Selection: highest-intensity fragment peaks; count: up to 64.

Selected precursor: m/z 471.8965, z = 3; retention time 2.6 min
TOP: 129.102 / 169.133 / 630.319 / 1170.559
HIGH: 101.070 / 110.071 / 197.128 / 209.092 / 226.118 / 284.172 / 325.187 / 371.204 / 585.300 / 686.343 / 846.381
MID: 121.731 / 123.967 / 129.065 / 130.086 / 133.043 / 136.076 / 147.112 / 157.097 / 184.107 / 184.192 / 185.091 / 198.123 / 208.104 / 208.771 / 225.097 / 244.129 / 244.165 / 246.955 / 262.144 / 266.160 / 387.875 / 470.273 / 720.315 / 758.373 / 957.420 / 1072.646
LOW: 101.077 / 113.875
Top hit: DKPVQC[+57.0215]TDVSHK (0.99)
Modified residues: carbamidomethylation on C6 | Molecular formula: C58H96N18O21S | Calculated mass: 1412.6718 Da | Precursor error: -2.9 ppm | Backbone bonds with an ion: 8 of 11 | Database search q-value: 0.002 | Precursor neutral mass: 1412.668 Da | Residues the ladder does not order: D1-K2, P3-Q5
What each peak is:
101.070  imm(Q)
110.071  imm(H)
129.102  y1-H2O
130.086  y1-NH3
133.043  imm(C(cam))
147.112  y1
226.118  b2-H2O
244.129  b2
266.160  y2-H2O
284.172  y2
325.187  int. PVQ
371.204  y3
470.273  y4
585.300  y5
686.343  y6
846.381  y7
957.420  y8-NH3
1170.559  y10

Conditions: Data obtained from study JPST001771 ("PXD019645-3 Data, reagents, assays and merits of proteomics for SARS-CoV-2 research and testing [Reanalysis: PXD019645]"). Recorded for this sample: material: cells. The peptides result from digestion with trypsin. Run on Orbitrap Fusion Lumos.